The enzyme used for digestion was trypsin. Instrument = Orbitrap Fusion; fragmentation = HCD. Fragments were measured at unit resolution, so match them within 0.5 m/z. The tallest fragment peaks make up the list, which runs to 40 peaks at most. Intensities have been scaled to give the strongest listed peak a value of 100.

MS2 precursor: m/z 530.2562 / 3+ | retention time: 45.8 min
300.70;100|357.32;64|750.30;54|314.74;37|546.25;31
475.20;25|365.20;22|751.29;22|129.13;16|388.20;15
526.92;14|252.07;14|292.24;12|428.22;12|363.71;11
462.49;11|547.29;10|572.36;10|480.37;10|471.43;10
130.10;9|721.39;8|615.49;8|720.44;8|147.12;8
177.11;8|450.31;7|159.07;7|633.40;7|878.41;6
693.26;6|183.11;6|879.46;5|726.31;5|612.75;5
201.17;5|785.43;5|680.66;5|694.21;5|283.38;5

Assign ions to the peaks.
- 129.13: y1-H2O
- 147.12: y1
- 183.11: b3 2+
- 252.07: b2
- 314.74: b6-H3PO4 2+
- 363.71: b6 2+
- 365.20: b3
- 388.20: y4
- 475.20: y5
- 546.25: y6
- 547.29: y6 M+1
- 612.75: y12 2+
- 693.26: y7
- 726.31: b6
- 750.30: y8
- 751.29: y8 M+1
- 878.41: b8-H2O

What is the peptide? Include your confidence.
NHIPS(+79.97)PIGFASGPSK
Match probability: 0.90
Close rivals: nothing close

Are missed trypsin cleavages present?
No site was missed.

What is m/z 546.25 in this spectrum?
m/z 546.25 corresponds to y6, i.e. the last 6 residues (ASGPSK), charge 1+.

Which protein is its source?
Eukaryotic translation initiation factor 4E nuclear import factor 1 S homeolog isoform X1 (eif4enif1.S, A0A8J1LRY4), residues 603 to 617.